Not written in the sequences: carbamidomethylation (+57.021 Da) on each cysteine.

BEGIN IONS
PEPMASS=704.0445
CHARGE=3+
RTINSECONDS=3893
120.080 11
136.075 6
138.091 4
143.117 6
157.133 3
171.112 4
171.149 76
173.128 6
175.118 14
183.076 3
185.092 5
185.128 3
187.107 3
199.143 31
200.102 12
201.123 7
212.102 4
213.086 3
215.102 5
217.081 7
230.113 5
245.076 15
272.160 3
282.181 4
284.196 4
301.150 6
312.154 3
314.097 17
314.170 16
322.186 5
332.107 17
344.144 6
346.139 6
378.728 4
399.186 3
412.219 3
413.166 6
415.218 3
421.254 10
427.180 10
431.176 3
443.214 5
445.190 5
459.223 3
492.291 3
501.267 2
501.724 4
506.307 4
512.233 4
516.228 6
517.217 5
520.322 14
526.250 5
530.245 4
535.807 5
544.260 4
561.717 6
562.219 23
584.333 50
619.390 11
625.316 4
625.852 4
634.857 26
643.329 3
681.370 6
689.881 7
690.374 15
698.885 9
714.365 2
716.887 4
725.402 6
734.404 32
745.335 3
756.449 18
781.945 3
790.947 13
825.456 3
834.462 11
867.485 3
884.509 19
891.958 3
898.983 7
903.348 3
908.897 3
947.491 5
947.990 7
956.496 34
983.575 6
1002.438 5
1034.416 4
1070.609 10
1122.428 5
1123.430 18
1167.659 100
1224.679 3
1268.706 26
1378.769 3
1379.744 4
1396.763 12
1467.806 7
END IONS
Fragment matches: 120.080: F immonium, 157.133: int LA-CO, 171.149: a(2), 173.128: int SL-CO, 175.118: y(1), 185.092: int PS, 185.128: int LA, 187.107: int SV, 199.143: b(2), 200.102: int AQ, 201.123: int SL, 212.102: int QT-H2O, 215.102: int VD, 217.081: int ES, 230.113: int QT, 245.076: int DE, 272.160: int SLA, 301.150: int AQT, 314.097: int DES-H2O, 314.170: b(3), 322.186: y(2), 332.107: int DES, 344.144: int VDE, 378.728: y(6)^2+, 412.219: int PSVQ, 415.218: a(4), 421.254: y(3), 431.176: int VDES, 443.214: b(4), 445.190: int DESL, 492.291: y(8)^2+, 512.233: b(5)-H2O, 520.322: y(4), 530.245: b(5), 535.807: y(9)^2+, 584.333: y(10)^2+, 619.390: y(5), 625.316: b(6)-H2O, 625.852: y(11)-H2O^2+, 634.857: y(11)^2+, 643.329: b(6), 689.881: y(12)-H2O^2+, 690.374: y(12)-NH3^2+, 698.885: y(12)^2+, 714.365: b(7), 725.402: y(13)-H2O^2+, 734.404: y(13)^2+, 756.449: y(6), 781.945: y(14)-H2O^2+, 790.947: y(14)^2+, 825.456: y(15)-H2O^2+, 834.462: y(15)^2+, 867.485: y(7)-NH3, 884.509: y(7), 898.983: y(16)^2+, 947.491: y(17)-H2O^2+, 947.990: y(17)-NH3^2+, 956.496: y(17)^2+, 983.575: y(8), 1070.609: y(9), 1167.659: y(10), 1268.706: y(11), 1379.744: y(12)-NH3, 1396.763: y(12), 1467.806: y(13)
Peptide call: VVDESLAQTPSVQHVVVFR (very high)
Calculated mass: 2109.1219 Da
Mass error: -4.8 ppm
From protein: Acetate--CoA ligase (acsA1, A0A060HI65)
Species: Nitrososphaera viennensis
Precursor neutral mass: 2109.112 Da

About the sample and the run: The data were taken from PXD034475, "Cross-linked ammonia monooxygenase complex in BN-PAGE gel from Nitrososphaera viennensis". The sample was taken from Nitrososphaera viennensis EN76. Sample conditions: strain: EN76; material: membrane protein complex (ammonia monooxygenase band); treatment: DSSO cross-linking; medium: freshwater medium with ammonium chloride and pyruvate, continuous culture; extract: DDM membrane extract, BN-PAGE band 7. Protein digestion was performed with trypsin. The mass spectrometer used was Q Exactive HF, with HCD as the fragmentation method.